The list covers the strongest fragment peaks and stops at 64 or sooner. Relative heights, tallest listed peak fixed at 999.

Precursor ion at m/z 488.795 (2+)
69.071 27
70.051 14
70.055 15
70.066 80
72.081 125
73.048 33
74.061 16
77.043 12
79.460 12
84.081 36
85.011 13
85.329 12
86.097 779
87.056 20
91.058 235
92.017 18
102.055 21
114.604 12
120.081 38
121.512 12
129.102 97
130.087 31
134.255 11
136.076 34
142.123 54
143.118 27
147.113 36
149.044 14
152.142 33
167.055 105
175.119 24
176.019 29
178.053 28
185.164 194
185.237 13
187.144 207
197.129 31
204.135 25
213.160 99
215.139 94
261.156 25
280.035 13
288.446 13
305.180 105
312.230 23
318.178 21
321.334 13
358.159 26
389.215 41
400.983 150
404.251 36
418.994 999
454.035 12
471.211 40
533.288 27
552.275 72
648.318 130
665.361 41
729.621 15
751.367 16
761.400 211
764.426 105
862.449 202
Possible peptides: {"LVVLYAGNK": "99%"}
Elemental formula: C46H77N11O12 | Theoretical neutral mass: 975.5753 Da | Intensity explained: 35% | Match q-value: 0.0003 | Residues whose order the peaks leave open: L1-V2
Assigned peaks:
86.097: imm(L/I)
185.164: a2
72.081: imm(V)
764.426: y7
213.160: b2
129.102: y1-H2O
552.275: y5
665.361: y6
389.215: y4
84.081: imm(K-NH3)
147.113: y1
136.076: imm(Y)
130.087: y1-NH3
261.156: y2
312.230: b3
318.178: y3
87.056: imm(N)

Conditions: Biological source: Flavobacterium johnsoniae. Sample conditions: strain: CJ1827 (streptomycin-resistant derivative of ATCC 17061); material: cell lysate; medium: Casitone Yeast Extract (CYE); extract: anti-GFP co-immunoprecipitation after DSSO cross-linking. The peptides come from proteins digested with trypsin. The measurements were made on Q Exactive Plus. Fragment peaks have been charge-reduced to 1+ wherever their charge could be determined.